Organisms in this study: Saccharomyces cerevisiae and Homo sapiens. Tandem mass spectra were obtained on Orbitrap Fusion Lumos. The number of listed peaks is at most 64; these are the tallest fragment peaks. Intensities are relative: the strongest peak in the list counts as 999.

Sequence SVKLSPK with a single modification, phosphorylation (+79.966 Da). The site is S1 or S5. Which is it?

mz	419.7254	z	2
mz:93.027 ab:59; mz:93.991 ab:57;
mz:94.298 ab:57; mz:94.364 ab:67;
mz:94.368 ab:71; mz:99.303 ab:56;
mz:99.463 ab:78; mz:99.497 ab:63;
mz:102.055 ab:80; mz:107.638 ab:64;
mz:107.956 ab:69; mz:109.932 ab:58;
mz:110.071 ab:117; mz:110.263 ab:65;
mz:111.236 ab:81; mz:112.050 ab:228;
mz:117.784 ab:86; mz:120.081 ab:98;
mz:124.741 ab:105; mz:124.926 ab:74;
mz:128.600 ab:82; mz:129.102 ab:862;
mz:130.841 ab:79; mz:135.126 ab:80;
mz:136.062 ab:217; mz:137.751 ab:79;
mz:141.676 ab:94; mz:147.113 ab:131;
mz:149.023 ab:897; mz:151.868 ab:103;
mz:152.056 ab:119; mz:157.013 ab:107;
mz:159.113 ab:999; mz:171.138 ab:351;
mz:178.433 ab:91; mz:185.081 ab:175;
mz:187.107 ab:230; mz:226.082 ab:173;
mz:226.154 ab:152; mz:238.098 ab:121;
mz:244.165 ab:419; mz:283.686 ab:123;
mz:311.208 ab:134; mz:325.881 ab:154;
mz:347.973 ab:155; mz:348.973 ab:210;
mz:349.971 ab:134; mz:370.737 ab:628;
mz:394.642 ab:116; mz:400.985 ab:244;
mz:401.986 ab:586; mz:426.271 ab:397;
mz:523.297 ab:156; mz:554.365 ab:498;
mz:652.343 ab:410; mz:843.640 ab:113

The answer is S5, corresponding to SVKLS[+79.9663]PK. The site that agrees with b(2) at 187.107 and y(5) at 652.343 is S5 and not S1.

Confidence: 0.99
Ion assignments:
* 147.11 = y(1)
* 244.17 = y(2)
* 652.34 = y(5)
* 187.11 = b(2)
* 129.10 = y(1)-18
* 226.15 = y(2)-18
* 426.27 = y(4)-98
* 554.37 = y(5)-98
* 159.11 = a(2)
* 370.74 = precursor-98^2